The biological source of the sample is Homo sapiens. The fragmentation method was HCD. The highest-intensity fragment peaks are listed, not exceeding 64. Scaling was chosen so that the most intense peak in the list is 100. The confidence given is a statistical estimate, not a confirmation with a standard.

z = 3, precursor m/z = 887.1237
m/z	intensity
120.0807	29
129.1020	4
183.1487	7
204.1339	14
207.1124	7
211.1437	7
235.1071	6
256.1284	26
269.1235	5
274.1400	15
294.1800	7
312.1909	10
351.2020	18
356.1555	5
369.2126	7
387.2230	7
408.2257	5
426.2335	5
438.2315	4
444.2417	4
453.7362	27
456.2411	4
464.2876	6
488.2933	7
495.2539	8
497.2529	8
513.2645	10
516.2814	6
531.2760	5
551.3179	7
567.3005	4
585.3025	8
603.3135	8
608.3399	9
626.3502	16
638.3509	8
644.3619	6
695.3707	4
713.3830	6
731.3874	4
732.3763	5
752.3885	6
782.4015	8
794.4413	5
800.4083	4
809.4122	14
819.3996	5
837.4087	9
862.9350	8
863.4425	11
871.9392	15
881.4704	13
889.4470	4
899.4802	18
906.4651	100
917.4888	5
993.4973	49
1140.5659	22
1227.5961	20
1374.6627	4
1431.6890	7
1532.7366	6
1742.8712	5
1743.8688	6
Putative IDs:
* SSVLGSLSSVPLTGFSFSPGNSSLFGK: 99%
Modified residues: none
Cleavages seen: 21 of 26
From protein: Nuclear pore complex protein Nup50 (NUP50, Q9UKX7)
Protein positions: 279-305
Peaks accounted for:
120.08	imm(F)
129.10	y1-18
183.15	int. PL-28
204.13	y2
207.11	int. FS-28
211.14	int. PL
235.11	int. FS
256.13	b3-18
269.12	int. PGN
274.14	b3
294.18	int. PLT-18
312.19	int. PLT
351.20	y3
356.16	int. SPGN
369.21	b4-18
387.22	b4
426.23	b5-18
444.24	b5
453.74	y9^2
464.29	y4
497.25	y10^2
513.26	b6-18
516.28	int. PLTGF
531.28	b6
551.32	y5
603.31	int. PLTGFS
626.35	b7-18
638.35	y6
644.36	b7
713.38	b8-18
731.39	b8
752.39	y7
800.41	b9-18
809.41	y8
862.94	y17-18^2
863.44	y17-18^2+i
871.94	y17^2
889.45	y9-17
899.48	b10-18
906.47	y9
917.49	b10
993.50	y10
1140.57	y11
1227.60	y12
1374.66	y13
1431.69	y14
1532.74	y15
1742.87	y17
1743.87	y17+i